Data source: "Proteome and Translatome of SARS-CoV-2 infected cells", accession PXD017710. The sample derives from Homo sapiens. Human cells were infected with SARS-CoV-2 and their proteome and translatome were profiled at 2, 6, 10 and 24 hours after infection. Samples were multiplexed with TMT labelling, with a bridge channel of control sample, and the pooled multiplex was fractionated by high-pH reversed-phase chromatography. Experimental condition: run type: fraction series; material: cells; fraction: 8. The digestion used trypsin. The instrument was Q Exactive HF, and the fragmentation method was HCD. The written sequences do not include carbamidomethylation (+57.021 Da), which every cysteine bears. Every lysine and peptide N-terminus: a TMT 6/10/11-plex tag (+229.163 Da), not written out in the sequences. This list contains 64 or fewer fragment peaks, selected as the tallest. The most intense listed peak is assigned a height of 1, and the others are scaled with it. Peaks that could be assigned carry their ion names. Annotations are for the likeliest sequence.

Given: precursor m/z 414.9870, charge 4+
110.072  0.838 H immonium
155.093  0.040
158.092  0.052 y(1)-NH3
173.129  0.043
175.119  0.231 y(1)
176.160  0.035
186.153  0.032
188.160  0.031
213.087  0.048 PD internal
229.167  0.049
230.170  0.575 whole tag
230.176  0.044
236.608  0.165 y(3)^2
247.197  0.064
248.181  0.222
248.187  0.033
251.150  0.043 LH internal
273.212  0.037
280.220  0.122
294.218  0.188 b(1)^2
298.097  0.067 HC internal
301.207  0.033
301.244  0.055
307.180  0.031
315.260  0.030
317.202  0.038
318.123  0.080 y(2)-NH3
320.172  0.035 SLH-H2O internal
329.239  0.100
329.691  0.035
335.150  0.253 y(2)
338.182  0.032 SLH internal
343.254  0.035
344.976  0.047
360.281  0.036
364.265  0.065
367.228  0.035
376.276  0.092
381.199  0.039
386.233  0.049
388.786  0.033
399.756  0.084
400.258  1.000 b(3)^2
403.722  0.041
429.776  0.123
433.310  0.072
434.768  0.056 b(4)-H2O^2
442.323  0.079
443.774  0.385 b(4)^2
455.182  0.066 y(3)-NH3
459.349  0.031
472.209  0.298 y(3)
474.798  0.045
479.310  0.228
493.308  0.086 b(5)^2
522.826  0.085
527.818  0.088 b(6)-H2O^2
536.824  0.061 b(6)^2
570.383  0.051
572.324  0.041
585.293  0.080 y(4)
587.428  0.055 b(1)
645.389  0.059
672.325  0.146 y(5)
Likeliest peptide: KPDSVSLHCR [99%]
Modified residues: only the fixed ones
Error: +0.4 ppm
Explained intensity: 67%
Bonds covered: 8 of 9
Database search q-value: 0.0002
Protein match: Ribonucleases P/MRP protein subunit POP1 (POP1, Q99575)
Location: 473-482
Protein's organism: Homo sapiens
Stretches of unproven order: P2-D3